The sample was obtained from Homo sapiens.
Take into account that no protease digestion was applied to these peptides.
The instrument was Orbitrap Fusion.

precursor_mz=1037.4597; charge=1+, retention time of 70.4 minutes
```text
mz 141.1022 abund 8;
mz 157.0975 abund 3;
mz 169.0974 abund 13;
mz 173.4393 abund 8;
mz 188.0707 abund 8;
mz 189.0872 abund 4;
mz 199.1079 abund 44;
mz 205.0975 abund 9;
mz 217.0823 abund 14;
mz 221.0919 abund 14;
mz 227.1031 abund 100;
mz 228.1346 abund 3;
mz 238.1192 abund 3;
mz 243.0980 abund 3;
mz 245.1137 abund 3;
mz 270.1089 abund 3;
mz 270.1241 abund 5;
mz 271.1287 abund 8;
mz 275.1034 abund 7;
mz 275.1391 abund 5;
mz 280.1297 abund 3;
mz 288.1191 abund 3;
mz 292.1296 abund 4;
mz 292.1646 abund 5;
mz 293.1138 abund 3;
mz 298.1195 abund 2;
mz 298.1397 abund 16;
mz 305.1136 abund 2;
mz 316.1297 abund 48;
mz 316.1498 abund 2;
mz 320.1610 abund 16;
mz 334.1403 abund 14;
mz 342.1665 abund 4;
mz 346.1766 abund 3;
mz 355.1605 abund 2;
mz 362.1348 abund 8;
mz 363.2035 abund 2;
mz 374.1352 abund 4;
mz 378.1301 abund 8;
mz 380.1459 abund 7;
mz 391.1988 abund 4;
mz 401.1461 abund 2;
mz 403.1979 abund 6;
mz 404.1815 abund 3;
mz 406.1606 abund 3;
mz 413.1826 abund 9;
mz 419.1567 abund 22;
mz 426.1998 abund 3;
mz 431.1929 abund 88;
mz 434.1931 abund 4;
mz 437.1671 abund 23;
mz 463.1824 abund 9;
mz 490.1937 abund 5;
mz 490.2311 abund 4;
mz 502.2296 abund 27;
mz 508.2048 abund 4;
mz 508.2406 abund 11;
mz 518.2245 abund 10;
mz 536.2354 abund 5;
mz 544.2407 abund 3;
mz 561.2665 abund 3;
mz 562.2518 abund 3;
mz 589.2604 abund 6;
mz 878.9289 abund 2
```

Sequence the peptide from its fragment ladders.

A precursor at m/z 1037.4597 with charge 1+ means a neutral mass of 1036.452 Da.

y ions in order from the C-terminus, measured from water plus a proton (19.018):
y1 205.0975: +186.0797 = W
y2 334.1403: +129.0428 = E
y3 431.1929: +97.0526 = P
y4 502.2296: +71.0367 = A
Gap from the last y ion to MH+: 535.23 = an unread stretch

b series, N-terminal end first, starting from the mass of a proton (1.007):
b2 217.0823: +216.0750 = a gap that fits C + L/I, or D + T, or E + S (order open)
b3 380.1459: +163.0636 = Y
b4 437.1671: +57.0212 = G
b5 536.2354: +99.0683 = V

Together the steps give (216.0750 Da)YGVAPEW, with each open stretch written as its mass.

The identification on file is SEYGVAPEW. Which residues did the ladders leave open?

216.0750: SE, 216.075 by calculation
Calculated mass 1036.450 Da; observed 1036.452 Da.

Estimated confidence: 99%
Assigned peaks:
a2: 189.0872
y1: 205.0975
b2: 217.0823
int GVA: 228.1346
int APE-H2O: 280.1297
int APE: 298.1397
y2-H2O: 316.1297
int YGV: 320.1610
y2: 334.1403
b3: 380.1459
int YGVA: 391.1988
y3-H2O: 413.1826
b4-H2O: 419.1567
y3: 431.1929
b4: 437.1671
y4: 502.2296
a5: 508.2406
b5-H2O: 518.2245
b5: 536.2354
b6-H2O: 589.2604